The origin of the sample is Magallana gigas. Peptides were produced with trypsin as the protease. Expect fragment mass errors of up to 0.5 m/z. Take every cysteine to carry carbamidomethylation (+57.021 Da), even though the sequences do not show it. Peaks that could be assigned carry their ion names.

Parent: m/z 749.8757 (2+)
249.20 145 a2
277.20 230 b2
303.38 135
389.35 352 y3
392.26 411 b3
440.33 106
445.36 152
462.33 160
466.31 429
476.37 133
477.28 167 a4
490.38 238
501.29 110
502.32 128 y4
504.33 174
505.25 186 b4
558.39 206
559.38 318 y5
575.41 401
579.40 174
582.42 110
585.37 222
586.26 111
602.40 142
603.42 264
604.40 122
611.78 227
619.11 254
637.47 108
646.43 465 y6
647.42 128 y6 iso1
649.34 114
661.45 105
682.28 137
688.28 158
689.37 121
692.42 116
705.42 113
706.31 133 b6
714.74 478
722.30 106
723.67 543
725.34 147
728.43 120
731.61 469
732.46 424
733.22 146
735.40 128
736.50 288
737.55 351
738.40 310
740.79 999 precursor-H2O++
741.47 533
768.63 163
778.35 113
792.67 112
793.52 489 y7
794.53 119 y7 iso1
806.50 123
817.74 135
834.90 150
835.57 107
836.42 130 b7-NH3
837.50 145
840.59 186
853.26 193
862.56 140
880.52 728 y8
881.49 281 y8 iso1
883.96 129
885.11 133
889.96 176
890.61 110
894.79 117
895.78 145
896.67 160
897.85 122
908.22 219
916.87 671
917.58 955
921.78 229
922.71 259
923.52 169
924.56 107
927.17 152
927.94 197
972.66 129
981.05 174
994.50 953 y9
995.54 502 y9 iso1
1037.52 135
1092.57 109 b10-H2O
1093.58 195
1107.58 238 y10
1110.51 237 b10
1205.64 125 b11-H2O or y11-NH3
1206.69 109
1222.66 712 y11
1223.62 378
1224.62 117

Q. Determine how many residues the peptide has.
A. The peptide has 13 residues.

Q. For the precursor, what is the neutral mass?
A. 1497.737 Da; that is (m/z − 1.00728) times 2.

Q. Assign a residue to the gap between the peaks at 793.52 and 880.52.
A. Observed 87.00, residue mass 87.03, matched to serine (S).

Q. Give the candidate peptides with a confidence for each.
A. FEDLNSFSGIIEK (very high)

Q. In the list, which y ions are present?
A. y3, y4, y5, y6, y7, y8, y9, y10 and y11.